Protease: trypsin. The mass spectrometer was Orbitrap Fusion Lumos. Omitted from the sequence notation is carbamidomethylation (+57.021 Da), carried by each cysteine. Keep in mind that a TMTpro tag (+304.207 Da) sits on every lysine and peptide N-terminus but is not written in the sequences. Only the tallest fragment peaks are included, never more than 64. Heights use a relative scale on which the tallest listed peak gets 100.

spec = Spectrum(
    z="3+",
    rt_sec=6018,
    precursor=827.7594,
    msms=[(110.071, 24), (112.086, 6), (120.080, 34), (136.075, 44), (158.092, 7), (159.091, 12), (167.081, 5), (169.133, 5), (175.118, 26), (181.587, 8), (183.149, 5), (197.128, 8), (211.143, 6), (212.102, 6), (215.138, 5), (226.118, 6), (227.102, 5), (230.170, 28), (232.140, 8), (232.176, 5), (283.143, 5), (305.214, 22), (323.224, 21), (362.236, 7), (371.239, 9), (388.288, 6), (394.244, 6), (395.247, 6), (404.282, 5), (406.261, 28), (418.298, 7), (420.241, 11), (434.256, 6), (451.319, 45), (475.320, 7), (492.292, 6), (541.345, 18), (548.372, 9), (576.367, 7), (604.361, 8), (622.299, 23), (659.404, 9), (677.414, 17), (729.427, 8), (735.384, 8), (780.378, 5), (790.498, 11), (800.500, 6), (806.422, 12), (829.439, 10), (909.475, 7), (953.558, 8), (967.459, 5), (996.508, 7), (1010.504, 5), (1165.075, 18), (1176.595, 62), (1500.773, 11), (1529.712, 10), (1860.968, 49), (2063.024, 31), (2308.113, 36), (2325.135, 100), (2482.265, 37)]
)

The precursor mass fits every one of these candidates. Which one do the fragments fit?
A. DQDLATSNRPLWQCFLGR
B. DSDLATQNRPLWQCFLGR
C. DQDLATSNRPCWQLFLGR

B - DSDLATQNRPLWQCFLGR.

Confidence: secure, 99%
Assigned peaks:
112.086  immonium R-NH3
120.080  immonium F
158.092  y1-NH3
159.091  immonium W
175.118  y1
232.140  y2
305.214  tag ion
420.241  b1
492.292  y4
622.299  b3
735.384  b4
780.378  y6
806.422  b5
1176.595  y9